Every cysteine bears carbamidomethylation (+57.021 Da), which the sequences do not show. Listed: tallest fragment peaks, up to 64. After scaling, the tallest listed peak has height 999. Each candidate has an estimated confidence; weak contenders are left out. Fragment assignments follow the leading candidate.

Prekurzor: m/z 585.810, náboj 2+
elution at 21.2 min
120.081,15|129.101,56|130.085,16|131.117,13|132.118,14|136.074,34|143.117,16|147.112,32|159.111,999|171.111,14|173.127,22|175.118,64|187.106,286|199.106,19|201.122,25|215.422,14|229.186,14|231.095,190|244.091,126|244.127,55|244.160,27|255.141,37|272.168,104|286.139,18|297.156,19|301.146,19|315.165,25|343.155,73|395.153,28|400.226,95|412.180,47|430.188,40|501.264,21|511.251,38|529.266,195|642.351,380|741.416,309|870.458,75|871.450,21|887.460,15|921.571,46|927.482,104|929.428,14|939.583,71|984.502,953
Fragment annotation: 175.118 -> y1, 272.168 -> y2, 400.226 -> y3, 741.416 -> y6, 870.458 -> y7, 927.482 -> y8, 984.502 -> y9, 187.106 -> b2, 244.127 -> b3, 301.146 -> b4, 430.188 -> b5, 255.141 -> y2-NH3, 412.180 -> b5-H2O, 511.251 -> b6-H2O, 159.111 -> a2, 244.091 -> internal GGE, 286.139 -> internal GEV, 343.155 -> internal VGGE
First choice: SVGGEVIEQPR - 99%
Modified residues: none
Calculated monoisotopic mass: 1169.6041 Da
Matched intensity: 72%

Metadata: The enzyme used for digestion was trypsin. Mass spectrometer Orbitrap Exploris 480, fragmentation HCD.